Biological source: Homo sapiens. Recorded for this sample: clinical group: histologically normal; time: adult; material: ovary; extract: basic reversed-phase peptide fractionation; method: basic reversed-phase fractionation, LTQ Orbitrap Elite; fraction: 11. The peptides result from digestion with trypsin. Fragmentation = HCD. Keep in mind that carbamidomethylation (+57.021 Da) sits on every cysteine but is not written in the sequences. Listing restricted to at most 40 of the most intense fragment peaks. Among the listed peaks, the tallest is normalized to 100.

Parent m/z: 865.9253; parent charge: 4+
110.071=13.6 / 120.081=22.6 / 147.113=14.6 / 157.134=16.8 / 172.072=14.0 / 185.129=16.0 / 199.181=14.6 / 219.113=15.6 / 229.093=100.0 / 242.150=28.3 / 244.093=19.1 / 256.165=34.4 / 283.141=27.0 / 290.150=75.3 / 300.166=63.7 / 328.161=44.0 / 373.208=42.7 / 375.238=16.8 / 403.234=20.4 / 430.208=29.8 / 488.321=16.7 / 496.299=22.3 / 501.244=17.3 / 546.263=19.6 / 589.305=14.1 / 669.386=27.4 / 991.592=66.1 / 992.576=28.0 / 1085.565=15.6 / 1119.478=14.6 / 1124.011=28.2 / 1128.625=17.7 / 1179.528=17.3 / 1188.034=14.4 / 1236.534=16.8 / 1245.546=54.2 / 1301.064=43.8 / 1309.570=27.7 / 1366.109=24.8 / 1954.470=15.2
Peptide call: GGNVFAALIQDQSEEEEEEEKHPPKPAKPEK
Posterior probability: 60%
Other possibilities: none found
Precursor neutral mass: 3459.672 Da
Peak assignments: {"imm(H)": 110.07, "imm(F)": 120.08, "y1": 147.11, "b3": 229.09, "y4-H2O^2": 242.15, "internal-AAL": 256.17, "internal-FAA": 290.15, "a4": 300.17, "b4": 328.16, "y3": 373.21, "internal-FAAL": 403.23, "y9^2": 496.30, "b6": 546.26, "y6": 669.39, "y9": 991.59}